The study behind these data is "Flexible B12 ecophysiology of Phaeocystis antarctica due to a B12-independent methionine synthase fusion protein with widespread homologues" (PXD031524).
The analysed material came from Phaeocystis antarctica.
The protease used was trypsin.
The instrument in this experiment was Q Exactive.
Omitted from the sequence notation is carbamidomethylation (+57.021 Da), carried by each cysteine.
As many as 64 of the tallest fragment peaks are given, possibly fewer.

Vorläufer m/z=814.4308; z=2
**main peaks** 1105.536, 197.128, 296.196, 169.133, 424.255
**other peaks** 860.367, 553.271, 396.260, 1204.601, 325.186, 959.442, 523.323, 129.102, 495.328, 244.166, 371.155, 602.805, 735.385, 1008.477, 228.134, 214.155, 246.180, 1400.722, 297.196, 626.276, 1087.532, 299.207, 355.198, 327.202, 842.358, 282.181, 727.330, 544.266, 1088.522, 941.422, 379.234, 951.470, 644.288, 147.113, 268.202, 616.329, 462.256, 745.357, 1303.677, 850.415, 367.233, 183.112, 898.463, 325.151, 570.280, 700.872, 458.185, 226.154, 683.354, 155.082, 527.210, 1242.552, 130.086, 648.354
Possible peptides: {"AGVPVVPGTDSSVTDVK": "99%"}
Bond coverage: 12 of 16
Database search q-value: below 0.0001
Species: Phaeocystis antarctica
Precursor neutral mass: 1626.847 Da
Order not fixed by the main ion series: A1-V3, S12-V13, T14-D15
Fragment ions: {"y1": 147.113, "y2": 246.180, "y4": 462.256, "y6": 648.354, "y7": 735.385, "y8": 850.415, "y9": 951.470, "y10": 1008.477, "y11": 1105.536, "y11++": 553.271, "y12": 1204.601, "y12++": 602.805, "y13": 1303.677, "y14": 1400.722, "y14++": 700.872, "b3": 228.134, "b4": 325.186, "b5": 424.255, "b6": 523.323, "y1-H2O": 129.102, "y1-NH3": 130.086, "y11-H2O": 1087.532, "y11-H2O++": 544.266, "a5": 396.260, "a6": 495.328, "int(PG)": 155.082, "int(VP-CO)": 169.133, "int(VP)": 197.128, "int(VPV)": 296.196, "int(VPGT)": 355.198, "int(PGTD)": 371.155, "int(PGTDS)": 458.185}